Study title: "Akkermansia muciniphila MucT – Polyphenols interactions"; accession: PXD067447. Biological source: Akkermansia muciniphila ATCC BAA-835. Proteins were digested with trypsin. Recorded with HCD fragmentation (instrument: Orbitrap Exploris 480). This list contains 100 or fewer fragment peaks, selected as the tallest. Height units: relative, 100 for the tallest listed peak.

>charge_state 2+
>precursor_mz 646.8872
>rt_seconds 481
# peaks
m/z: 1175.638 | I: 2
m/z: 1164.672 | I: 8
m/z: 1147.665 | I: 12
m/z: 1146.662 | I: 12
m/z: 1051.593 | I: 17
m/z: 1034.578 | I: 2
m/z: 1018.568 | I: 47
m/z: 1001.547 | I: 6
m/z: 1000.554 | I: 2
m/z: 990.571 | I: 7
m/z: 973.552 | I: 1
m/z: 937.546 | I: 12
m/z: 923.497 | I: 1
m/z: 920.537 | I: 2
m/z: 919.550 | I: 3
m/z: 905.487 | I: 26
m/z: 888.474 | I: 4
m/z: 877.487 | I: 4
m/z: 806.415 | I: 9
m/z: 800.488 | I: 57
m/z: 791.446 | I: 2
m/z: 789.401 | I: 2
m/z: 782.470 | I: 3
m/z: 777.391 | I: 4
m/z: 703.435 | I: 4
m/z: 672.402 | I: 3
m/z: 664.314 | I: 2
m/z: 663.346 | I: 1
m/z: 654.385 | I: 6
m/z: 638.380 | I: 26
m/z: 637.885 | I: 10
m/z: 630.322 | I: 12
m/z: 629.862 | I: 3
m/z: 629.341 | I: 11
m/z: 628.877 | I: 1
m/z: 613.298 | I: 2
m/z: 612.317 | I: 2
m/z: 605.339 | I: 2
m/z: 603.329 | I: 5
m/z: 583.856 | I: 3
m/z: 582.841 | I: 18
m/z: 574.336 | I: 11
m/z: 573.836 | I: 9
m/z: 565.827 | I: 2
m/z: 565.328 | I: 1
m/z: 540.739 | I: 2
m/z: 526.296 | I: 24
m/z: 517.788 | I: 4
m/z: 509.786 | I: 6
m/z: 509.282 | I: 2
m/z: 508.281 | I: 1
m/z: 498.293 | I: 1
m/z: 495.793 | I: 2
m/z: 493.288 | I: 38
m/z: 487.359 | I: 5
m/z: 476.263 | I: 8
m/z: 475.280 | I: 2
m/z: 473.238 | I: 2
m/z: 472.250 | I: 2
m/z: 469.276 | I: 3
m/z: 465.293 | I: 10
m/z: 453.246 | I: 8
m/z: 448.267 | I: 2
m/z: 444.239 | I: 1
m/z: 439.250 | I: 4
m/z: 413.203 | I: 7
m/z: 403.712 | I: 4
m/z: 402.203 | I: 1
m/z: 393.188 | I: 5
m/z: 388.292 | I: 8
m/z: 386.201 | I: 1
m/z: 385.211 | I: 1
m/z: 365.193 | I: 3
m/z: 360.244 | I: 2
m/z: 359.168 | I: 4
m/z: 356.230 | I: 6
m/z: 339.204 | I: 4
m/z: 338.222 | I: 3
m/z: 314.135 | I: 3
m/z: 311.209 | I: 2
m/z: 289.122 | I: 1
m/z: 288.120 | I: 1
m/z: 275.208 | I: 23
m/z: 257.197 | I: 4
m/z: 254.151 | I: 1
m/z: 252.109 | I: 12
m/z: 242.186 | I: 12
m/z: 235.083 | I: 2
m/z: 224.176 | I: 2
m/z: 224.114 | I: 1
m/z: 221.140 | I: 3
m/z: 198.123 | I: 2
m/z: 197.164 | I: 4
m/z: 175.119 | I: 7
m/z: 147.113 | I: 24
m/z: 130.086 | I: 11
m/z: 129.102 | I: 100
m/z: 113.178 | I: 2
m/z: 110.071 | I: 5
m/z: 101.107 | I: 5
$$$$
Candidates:
1. KINHPSEVLKK, 0.99
PTMs: none
Calculated mass: 1291.7612 Da
Matched intensity: 83%
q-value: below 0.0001
Source protein: 30S ribosomal protein S1 (Amuc_0247, B2UME1)
Protein positions: 395-405
Organism: Akkermansia muciniphila
Stretches of unproven order: S6-E7
Peak labels: a1 at 101.107, H immonium at 110.071, y1-H2O at 129.102, y1-NH3 at 130.086, y1 at 147.113, int NH-CO at 224.114, b2-H2O at 224.176, b2 at 242.186, int NH at 252.109, y2-H2O at 257.197, y2 at 275.208, int PSE at 314.135, b3-H2O at 338.222, b3-NH3 at 339.204, b3 at 356.230, int INH at 365.193, y3 at 388.292, b7²⁺ at 403.712, int PSEV at 413.203, b8-H2O²⁺ at 444.239, b8²⁺ at 453.246, a4 at 465.293, y8²⁺ at 469.276, b4-H2O at 475.280, b4-NH3 at 476.263, y4 at 487.359, b4 at 493.288, b9²⁺ at 509.786, y9-NH3²⁺ at 517.788, y9²⁺ at 526.296, b10-NH3²⁺ at 565.328, b10-NH3²⁺ iso1 at 565.827, b10²⁺ at 573.836, b10²⁺ iso1 at 574.336, y10²⁺ at 582.841, prec-H2O²⁺ at 637.885, prec-NH3²⁺ at 638.380, int PSEVLK at 654.385, y6 at 703.435, y7-H2O at 782.470, y7 at 800.488, b7 at 806.415, a8 at 877.487, b8 at 905.487, y8 at 937.546, a9 at 990.571, b9-H2O at 1000.554, b9-NH3 at 1001.547, b9 at 1018.568, y9 at 1051.593, b10 at 1146.662, b10 iso1 at 1147.665, y10 at 1164.672